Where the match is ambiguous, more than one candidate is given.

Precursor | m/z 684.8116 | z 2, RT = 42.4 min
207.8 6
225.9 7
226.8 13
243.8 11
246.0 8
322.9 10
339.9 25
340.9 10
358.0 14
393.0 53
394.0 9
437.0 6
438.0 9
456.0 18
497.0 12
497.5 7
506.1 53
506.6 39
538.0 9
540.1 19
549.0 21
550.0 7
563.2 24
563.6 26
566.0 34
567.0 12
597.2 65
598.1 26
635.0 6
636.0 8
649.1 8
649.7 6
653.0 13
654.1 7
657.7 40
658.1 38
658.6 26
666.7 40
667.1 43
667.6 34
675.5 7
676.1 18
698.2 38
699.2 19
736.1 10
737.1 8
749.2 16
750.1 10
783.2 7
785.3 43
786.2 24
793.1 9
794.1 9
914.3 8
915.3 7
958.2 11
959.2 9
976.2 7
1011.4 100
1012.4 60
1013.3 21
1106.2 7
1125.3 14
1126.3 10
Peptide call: ENNPESTGFFAR (confidence 99%)
Precursor error: -1.4 ppm | Matched intensity: 56% | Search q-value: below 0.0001 | Observed mass: 1367.609 Da
Peak identities: 246.0 y2 | 393.0 y3 | 540.1 y4 | 597.2 y5 | 698.2 y6 | 785.3 y7 | 914.3 y8 | 1011.4 y9 | 506.1 y9^2 | 1125.3 y10 | 563.2 y10^2 | 243.8 b2 | 358.0 b3 | 976.2 b9 | 225.9 b2-H2O | 339.9 b3-H2O | 437.0 b4-H2O | 438.0 b4-NH3 | 566.0 b5-H2O | 653.0 b6-H2O | 958.2 b9-H2O | 1106.2 b10-NH3 | 675.5 prec-H2O^2 | 394.0 y3 isotope | 598.1 y5 isotope | 699.2 y6 isotope | 786.2 y7 isotope | 1012.4 y9 isotope | 1126.3 y10 isotope

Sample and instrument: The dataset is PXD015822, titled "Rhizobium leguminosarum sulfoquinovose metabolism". Sample species: Rhizobium cf. leguminosarum. Sample details: material: whole cell lysate; treatment: sulfoquinovose. The digestion used trypsin. Tandem mass spectra were obtained on LTQ Orbitrap Elite by means of CID fragmentation. Low-resolution MS/MS; allow 0.5 m/z on fragment masses.